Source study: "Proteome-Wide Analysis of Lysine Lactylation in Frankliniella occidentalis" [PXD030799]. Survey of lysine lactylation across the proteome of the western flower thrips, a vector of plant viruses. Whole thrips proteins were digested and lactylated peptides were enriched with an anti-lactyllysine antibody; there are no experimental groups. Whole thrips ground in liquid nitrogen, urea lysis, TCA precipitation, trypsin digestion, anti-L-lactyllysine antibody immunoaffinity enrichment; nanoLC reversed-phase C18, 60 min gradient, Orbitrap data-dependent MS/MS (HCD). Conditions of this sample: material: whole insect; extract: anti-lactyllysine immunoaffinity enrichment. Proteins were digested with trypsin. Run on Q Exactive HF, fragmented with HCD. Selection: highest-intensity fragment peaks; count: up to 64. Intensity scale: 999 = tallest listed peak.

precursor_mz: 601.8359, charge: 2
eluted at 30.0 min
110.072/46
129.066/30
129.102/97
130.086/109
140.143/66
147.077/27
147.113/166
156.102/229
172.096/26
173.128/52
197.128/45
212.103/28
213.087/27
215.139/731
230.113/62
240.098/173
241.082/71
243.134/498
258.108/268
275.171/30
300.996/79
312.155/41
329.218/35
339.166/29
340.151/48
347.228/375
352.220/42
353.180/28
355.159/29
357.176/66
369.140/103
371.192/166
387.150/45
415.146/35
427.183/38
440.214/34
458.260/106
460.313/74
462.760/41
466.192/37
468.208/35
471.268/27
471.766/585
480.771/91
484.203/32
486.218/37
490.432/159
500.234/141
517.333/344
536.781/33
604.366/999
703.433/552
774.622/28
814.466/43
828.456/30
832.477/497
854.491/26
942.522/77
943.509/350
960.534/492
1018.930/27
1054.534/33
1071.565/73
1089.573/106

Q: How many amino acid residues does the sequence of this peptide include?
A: It contains 10 residues.

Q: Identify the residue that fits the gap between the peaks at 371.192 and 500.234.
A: Taking the difference yields 129.042, in agreement with glutamate (E), residue mass 129.043.

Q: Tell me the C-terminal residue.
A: Lysine (K)

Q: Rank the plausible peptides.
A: LEQEVSGLK(lac)K
Probability correct: 0.90

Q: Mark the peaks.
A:
129.102	y1-H2O
130.086	y1-NH3
147.113	y1
215.139	a2
230.113	int. EQ-CO
240.098	int. EQ-H2O
243.134	b2
258.108	int. EQ
329.218	y2-H2O
339.166	int. QEV-H2O
347.228	y2
352.220	y6 2+
353.180	b3-H2O
357.176	int. QEV
369.140	int. EQE-H2O
371.192	b3
387.150	int. EQE
458.260	int. SGLK(lac)
460.313	y3
471.766	y8-H2O 2+
480.771	y8 2+
486.218	int. EQEV
500.234	b4
517.333	y4
536.781	y9-NH3 2+
604.366	y5
703.433	y6
814.466	y7-H2O
832.477	y7
942.522	y8-H2O
943.509	y8-NH3
960.534	y8
1071.565	y9-H2O
1089.573	y9

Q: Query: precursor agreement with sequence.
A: The expected m/z is 601.8350, making the error +1.5 ppm.

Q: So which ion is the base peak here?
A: m/z 604.366 is due to y5, that is, the last 5 residues (SGLKK), charge 1+.